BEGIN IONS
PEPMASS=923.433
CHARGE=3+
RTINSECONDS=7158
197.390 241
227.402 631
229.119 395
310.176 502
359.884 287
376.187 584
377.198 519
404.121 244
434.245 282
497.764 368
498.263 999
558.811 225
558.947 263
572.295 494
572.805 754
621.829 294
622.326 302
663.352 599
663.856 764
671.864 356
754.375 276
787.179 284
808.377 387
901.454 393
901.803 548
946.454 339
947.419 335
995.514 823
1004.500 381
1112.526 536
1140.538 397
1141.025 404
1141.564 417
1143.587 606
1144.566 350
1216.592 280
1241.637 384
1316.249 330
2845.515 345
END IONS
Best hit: LDFLGSEIMFSSNNTPDKEYAYAR
Chance of being right: 90%
Formula: C123H182N30O41S; Backbone bonds with an ion: 6 of 23; Protein: Diaminopimelate decarboxylase (lysA, A0A0H2ZPJ5); Position in protein: 86-109; Measured neutral mass: 2767.277 Da
What each peak is: 376.19 (b3) | 1112.53 (y9) | 1140.54 (y20++) | 229.12 (b2) | 808.38 (y14++) | 947.42 (y16++)

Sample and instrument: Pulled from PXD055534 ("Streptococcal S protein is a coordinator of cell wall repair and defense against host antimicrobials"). Taxonomy: Streptococcus pneumoniae D39. The study examines how the conserved streptococcal S protein (Ess) coordinates cell wall repair and modification in Streptococcus pneumoniae. Proteins interacting with the S protein were identified by GFP-Trap pull-down of a GFP-Ess fusion strain compared with a strain expressing GFP alone as a negative control, followed by LC-MS/MS. Sample details: strain: D39; material: cell lysate; medium: C+Y medium; time: exponential phase (OD600 0.2); extract: GFP-Trap pull-down. The digestion used trypsin. The instrument was Orbitrap Exploris 480.